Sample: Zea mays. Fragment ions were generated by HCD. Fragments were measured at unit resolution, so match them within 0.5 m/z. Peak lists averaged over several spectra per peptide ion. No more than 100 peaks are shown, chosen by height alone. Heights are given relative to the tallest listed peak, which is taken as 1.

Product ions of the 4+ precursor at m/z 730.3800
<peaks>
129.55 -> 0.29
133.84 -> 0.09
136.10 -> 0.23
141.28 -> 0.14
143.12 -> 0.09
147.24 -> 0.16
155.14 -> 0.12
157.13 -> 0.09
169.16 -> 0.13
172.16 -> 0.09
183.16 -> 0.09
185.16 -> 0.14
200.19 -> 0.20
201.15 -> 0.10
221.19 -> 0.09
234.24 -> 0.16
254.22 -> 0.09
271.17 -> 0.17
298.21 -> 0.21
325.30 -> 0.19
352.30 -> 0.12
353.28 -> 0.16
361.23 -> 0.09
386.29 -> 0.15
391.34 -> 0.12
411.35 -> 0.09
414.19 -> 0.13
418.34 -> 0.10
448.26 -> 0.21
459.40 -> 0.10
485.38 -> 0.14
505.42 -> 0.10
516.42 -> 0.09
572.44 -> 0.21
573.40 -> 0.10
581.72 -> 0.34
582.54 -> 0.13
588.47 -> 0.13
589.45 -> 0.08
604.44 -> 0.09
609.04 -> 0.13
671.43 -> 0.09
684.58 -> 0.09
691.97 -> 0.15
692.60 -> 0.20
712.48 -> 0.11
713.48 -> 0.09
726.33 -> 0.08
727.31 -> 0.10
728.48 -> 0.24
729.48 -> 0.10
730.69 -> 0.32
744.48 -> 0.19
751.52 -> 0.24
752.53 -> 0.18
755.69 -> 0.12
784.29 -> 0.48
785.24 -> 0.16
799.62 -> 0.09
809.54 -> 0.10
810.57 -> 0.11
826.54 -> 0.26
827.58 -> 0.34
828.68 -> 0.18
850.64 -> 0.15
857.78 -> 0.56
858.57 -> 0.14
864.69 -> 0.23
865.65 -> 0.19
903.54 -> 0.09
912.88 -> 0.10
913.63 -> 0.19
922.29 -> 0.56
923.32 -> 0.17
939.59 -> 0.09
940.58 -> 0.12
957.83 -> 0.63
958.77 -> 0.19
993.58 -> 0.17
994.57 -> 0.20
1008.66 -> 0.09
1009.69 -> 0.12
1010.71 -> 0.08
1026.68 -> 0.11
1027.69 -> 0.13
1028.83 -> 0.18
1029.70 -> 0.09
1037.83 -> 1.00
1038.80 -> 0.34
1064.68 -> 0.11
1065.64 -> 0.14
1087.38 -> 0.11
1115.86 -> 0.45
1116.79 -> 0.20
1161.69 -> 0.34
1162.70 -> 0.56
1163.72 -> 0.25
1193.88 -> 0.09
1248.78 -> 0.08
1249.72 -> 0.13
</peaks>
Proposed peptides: {"QAAVYGVGVC(+57.02)AEFGGHVFRPLVGEALSK": "99%"}
Share of listed intensity explained: 33%
Fragment assignments: Y immonium at 136.10; y1 at 147.24; a2 at 172.16; b2 at 200.19; y2 at 234.24; b3 at 271.17; b4-18 or y7(2+) at 352.30; y4 at 418.34; y6 at 604.44; y14(2+) at 755.69; y15(2+) at 784.29; b9-18 at 827.58; b9-18 isotope at 828.68; y16(2+) at 857.78; y9 at 913.63; y17(2+) at 922.29; y18(2+) at 957.83; y19(2+) at 1037.83; y20(2+) at 1087.38; y21(2+) at 1115.86; y23(2+) at 1193.88